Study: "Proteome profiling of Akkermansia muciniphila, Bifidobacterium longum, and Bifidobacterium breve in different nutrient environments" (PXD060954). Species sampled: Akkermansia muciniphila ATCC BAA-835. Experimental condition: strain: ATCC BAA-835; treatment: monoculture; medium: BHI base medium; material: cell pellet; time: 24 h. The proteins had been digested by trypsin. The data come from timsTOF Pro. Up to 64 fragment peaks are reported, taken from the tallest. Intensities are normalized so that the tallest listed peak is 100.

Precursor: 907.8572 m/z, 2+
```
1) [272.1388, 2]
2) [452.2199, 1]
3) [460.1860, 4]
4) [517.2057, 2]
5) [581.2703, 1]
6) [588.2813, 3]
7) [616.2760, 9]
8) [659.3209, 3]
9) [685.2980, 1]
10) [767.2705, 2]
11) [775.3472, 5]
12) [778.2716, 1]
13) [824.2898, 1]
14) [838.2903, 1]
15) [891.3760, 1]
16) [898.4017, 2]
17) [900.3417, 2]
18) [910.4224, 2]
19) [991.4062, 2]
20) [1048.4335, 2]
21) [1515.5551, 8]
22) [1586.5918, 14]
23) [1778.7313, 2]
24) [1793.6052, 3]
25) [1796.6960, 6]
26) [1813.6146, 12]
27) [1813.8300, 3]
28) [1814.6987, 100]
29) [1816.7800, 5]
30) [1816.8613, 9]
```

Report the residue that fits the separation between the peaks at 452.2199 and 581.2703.
The interval measures 129.0504 and matches glutamate (E), residue mass 129.0426.

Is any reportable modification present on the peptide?
Yes, list carbamidomethylation on C4 and trioxidation on C7.

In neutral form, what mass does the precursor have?
1813.700 Da. Working: subtract the proton mass 1.00728 from the m/z, then multiply by 2.

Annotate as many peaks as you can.
y3 +YNR at 452.22 | y4 +E at 581.27 | y6 +GH at 775.35 | y8 +TD at 991.41 | y9 +G at 1048.43 | y13 at 1515.56 | y14 +A at 1586.59 | b4 at 460.19 | b5 +G at 517.21 | b6 +V at 616.28 | b7 +C[Trioxidation] at 767.27 | b8 +G at 824.29 | y2-NH3 at 272.14 | a6 at 588.28 | p at 1814.70

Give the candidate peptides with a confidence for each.
VEAC[Carbamidomethyl]GVC[Trioxidation]GTDGHEYNR
Reliability: 90%

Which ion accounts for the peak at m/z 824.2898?
m/z 824.2898 is due to b8, that is, the first 8 residues (VEACGVCG), charge 1+.

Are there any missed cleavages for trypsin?
None present.